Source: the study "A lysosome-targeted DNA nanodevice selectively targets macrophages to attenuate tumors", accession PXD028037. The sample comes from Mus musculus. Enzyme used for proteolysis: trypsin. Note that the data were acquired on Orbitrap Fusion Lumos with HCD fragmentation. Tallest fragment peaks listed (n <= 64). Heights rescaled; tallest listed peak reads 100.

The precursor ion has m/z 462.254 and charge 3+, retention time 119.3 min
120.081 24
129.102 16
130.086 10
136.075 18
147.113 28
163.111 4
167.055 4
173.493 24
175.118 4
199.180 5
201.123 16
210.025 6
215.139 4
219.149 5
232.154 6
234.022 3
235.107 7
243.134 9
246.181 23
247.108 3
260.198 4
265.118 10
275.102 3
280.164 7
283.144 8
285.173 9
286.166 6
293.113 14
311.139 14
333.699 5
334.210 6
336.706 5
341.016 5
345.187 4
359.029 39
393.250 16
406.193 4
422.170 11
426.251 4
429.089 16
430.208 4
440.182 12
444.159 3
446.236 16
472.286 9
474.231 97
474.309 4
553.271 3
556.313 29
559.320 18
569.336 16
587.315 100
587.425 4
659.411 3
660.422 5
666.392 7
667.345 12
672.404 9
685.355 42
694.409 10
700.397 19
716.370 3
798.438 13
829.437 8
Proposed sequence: SRTELLEYFVK - 0.99
Modifications: none | Chemical formula: C64H101N15O19 | Monoisotopic mass: 1383.7398 Da | Bonds covered: 8 of 10 | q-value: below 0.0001 | From protein: E3 ubiquitin/ISG15 ligase TRIM25 (Trim25, Q61510) | Protein positions: 453-463 | Organism: Mus musculus | Precursor neutral mass: 1383.740 Da | Order not shown by the fragments: S1-T3
Interpreted peaks: 147.11: y(1), 246.18: y(2), 393.25: y(3), 556.31: y(4), 685.36: y(5), 798.44: y(6), 345.19: b(3), 474.23: b(4), 587.32: b(5), 700.40: b(6), 829.44: b(7), 129.10: y(1)-H2O, 130.09: y(1)-NH3, 667.35: y(5)-H2O, 446.24: a(4), 559.32: a(5), 672.40: a(6), 215.14: EL-CO internal, 243.13: EL internal, 265.12: EY-CO internal, 275.10: EY-H2O internal, 283.14: YF-CO internal, 293.11: EY internal, 311.14: YF internal, 406.19: LEY internal, 422.17: EYF-H2O internal, 440.18: EYF internal, 120.08: F immonium, 136.08: Y immonium